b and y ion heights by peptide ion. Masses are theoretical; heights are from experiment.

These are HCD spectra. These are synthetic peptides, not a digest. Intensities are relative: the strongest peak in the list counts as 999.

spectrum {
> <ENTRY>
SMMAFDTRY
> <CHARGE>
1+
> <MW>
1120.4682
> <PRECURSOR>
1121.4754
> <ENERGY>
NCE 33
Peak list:
219.080, int 70 = b2;
338.182, int 40 = y2;
350.120, int 130 = b3;
421.157, int 120 = b4;
439.230, int 999 = y3;
554.257, int 30 = y4;
568.226, int 20 = b5;
683.253, int 20 = b6;
701.325, int 20 = y5;
772.362, int 20 = y6;
784.300, int 10 = b7;
940.402, int 80 = b8
}

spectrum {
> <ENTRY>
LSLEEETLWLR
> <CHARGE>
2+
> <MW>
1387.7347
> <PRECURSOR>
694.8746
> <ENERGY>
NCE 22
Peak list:
175.119, int 360 = y1;
201.123, int 440 = b2;
288.203, int 500 = y2;
314.207, int 120 = b3;
443.250, int 460 = b4;
473.753, int 10 = y7++;
474.282, int 909 = y3;
538.275, int 60 = y8++;
572.293, int 210 = b5;
587.366, int 360 = y4;
594.817, int 999 = y9++;
638.333, int 180 = y10++;
688.414, int 539 = y5;
701.335, int 170 = b6;
802.383, int 130 = b7;
817.457, int 529 = y6;
915.467, int 180 = b8;
946.499, int 799 = y7;
1075.542, int 639 = y8;
1101.546, int 110 = b9;
1188.626, int 260 = y9;
1214.630, int 70 = b10;
1275.658, int 160 = y10
}

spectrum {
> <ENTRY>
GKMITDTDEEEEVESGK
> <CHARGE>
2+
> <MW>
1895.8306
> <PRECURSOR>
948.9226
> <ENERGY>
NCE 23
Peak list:
186.124, int 619 = b2;
204.134, int 120 = y2;
291.166, int 679 = y3;
317.164, int 380 = b3;
420.209, int 549 = y4;
430.248, int 969 = b4;
519.277, int 400 = y5;
531.296, int 380 = b5;
646.323, int 789 = b6;
648.320, int 220 = y6;
747.371, int 240 = b7;
777.362, int 240 = y7;
847.359, int 70 = b15++;
856.364, int 480 = y15++;
862.398, int 420 = b8;
906.405, int 240 = y8;
920.412, int 80 = y16++;
991.440, int 110 = b9;
1035.448, int 430 = y9;
1120.483, int 110 = b10;
1150.475, int 390 = y10;
1251.522, int 639 = y11;
1366.549, int 559 = y12;
1378.568, int 210 = b12;
1467.597, int 999 = y13;
1477.636, int 200 = b13;
1580.681, int 220 = y14
}

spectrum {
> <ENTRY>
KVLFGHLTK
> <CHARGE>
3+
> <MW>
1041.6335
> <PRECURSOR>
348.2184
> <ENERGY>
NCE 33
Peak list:
147.113, int 476 = y1;
248.160, int 444 = y2;
249.655, int 111 = y4++;
278.166, int 79 = y5++;
341.255, int 63 = b3;
341.705, int 63 = b6++;
351.700, int 174 = y6++;
361.245, int 476 = y3;
408.242, int 32 = y7++;
498.303, int 222 = y4;
545.345, int 48 = b5;
555.325, int 666 = y5;
682.404, int 63 = b6;
702.393, int 999 = y6;
815.477, int 190 = y7
}

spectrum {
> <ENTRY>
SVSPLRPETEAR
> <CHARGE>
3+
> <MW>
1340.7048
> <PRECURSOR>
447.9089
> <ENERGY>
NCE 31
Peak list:
175.119, int 50 = y1;
187.108, int 130 = b2;
246.156, int 190 = y2;
274.140, int 20 = b3;
429.725, int 20 = y7++;
476.246, int 30 = y4;
486.267, int 100 = y8++;
534.793, int 310 = y9++;
578.309, int 999 = y10++;
627.844, int 10 = y11++;
702.342, int 110 = y6
}

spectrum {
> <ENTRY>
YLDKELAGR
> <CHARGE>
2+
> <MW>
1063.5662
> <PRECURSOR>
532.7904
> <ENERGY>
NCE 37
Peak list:
175.119, int 140 = y1;
232.140, int 80 = y2;
277.155, int 110 = b2;
303.178, int 170 = y3;
337.203, int 160 = y6++;
392.182, int 40 = b3;
394.717, int 150 = y7++;
416.262, int 450 = y4;
451.259, int 130 = y8++;
545.304, int 599 = y5;
649.319, int 40 = b5;
673.399, int 509 = y6;
788.426, int 999 = y7;
901.510, int 140 = y8
}

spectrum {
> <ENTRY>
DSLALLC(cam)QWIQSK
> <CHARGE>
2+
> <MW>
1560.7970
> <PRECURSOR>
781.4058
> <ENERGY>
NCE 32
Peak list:
147.113, int 90 = y1;
203.066, int 180 = b2;
234.145, int 410 = y2;
316.150, int 879 = b3;
362.203, int 480 = y3;
387.187, int 999 = b4;
475.287, int 410 = y4;
500.271, int 330 = b5;
531.774, int 40 = y8++;
613.356, int 100 = b6;
661.367, int 320 = y5;
773.386, int 60 = b7;
789.425, int 180 = y6;
901.445, int 20 = b8;
949.456, int 749 = y7;
1062.540, int 679 = y8;
1087.524, int 50 = b9;
1175.624, int 370 = y9;
1246.661, int 210 = y10
}

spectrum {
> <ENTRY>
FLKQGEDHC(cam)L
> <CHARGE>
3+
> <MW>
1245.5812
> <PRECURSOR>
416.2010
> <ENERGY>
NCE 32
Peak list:
132.102, int 234 = y1;
261.160, int 156 = b2;
292.133, int 999 = y2;
429.191, int 656 = y3;
478.235, int 31 = b8++;
493.722, int 921 = y8++;
517.313, int 78 = b4;
544.218, int 468 = y4;
550.264, int 125 = y9++;
558.251, int 234 = b9++;
673.261, int 125 = y5;
730.282, int 859 = y6;
818.404, int 94 = b7;
858.341, int 390 = y7;
986.436, int 109 = y8
}

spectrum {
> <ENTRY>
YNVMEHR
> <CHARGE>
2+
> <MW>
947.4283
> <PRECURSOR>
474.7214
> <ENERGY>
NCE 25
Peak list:
175.119, int 110 = y1;
278.114, int 999 = b2;
312.178, int 260 = y2;
336.168, int 170 = y5++;
377.182, int 240 = b3;
393.190, int 330 = y6++;
441.220, int 300 = y3;
508.222, int 20 = b4;
572.261, int 939 = y4;
637.265, int 20 = b5;
671.329, int 949 = y5;
774.324, int 20 = b6;
785.372, int 290 = y6
}

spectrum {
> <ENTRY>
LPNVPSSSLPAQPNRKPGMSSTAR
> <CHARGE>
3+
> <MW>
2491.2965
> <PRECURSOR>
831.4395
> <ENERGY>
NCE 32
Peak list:
175.119, int 20 = y1;
211.144, int 40 = b2;
325.187, int 130 = b3;
424.255, int 80 = b4;
651.341, int 20 = y12++;
799.415, int 80 = y15++;
806.383, int 20 = y8;
855.957, int 20 = y16++;
899.473, int 30 = y17++;
934.477, int 10 = y9;
942.989, int 30 = y18++;
986.525, int 70 = b19++;
1035.031, int 999 = y20++;
1084.566, int 50 = y21++;
1141.587, int 70 = y22++
}

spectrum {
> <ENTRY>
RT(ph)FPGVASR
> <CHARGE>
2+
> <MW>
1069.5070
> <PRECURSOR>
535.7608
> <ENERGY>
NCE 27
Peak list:
175.119, int 310 = y1;
262.151, int 30 = y2;
333.188, int 70 = y3;
338.122, int 769 = b2;
485.191, int 160 = b3;
586.331, int 639 = y6;
639.265, int 40 = b5;
733.399, int 999 = y7;
738.333, int 120 = b6;
809.371, int 130 = b7;
896.403, int 190 = b8;
914.413, int 50 = y8
}

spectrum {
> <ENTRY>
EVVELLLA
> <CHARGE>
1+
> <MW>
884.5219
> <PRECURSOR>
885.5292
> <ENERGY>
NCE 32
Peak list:
203.139, int 90 = y2;
229.118, int 819 = b2;
328.187, int 450 = b3;
457.229, int 999 = b4;
570.313, int 919 = b5;
683.397, int 300 = b6
}

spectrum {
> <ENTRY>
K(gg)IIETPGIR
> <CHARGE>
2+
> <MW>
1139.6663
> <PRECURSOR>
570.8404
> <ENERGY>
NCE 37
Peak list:
175.119, int 90 = y1;
345.224, int 20 = y3;
356.229, int 60 = b2;
442.277, int 190 = y4;
469.313, int 50 = b3;
543.325, int 260 = y5;
672.367, int 340 = y6;
785.452, int 999 = y7;
898.536, int 220 = y8
}

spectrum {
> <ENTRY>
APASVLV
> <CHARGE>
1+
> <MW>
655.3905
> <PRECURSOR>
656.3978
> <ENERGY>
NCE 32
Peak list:
169.097, int 645 = b2;
231.170, int 292 = y2;
240.134, int 584 = b3;
327.166, int 815 = b4;
426.235, int 999 = b5;
539.319, int 569 = b6;
585.361, int 138 = y6
}